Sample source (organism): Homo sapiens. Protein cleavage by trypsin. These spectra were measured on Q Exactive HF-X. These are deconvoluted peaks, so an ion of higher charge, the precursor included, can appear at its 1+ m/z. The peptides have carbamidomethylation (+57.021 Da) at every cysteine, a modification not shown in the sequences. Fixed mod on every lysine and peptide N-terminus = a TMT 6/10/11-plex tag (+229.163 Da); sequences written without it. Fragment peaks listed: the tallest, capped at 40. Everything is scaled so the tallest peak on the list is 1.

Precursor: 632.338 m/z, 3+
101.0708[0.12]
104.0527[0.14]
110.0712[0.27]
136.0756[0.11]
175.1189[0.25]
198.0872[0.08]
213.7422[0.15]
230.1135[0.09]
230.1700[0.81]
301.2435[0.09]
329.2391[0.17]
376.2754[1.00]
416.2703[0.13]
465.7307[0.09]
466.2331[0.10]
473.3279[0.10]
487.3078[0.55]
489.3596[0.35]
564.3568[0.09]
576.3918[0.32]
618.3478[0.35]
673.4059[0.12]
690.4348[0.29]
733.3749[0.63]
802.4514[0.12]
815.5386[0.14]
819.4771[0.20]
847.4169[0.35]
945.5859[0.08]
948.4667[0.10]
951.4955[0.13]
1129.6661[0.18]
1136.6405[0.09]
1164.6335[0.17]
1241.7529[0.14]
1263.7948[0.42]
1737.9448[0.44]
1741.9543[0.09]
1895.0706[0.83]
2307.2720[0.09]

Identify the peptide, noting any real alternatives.
VSAMDNTQENSLK [near certain]

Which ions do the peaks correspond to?
ion	m/z
immonium Q	101.0708
immonium M	104.0527
internal-TQ	230.1135
tag ion	230.1700
a(1)	301.2435
b(1)	329.2391
y(1)	376.2754
b(2)	416.2703
b(3)	487.3078
y(2)	489.3596
y(3)	576.3918
b(4)	618.3478
y(4)-17	673.4059
y(4)	690.4348
b(5)	733.3749
y(5)-17	802.4514
y(5)	819.4771
b(6)	847.4169
b(7)	948.4667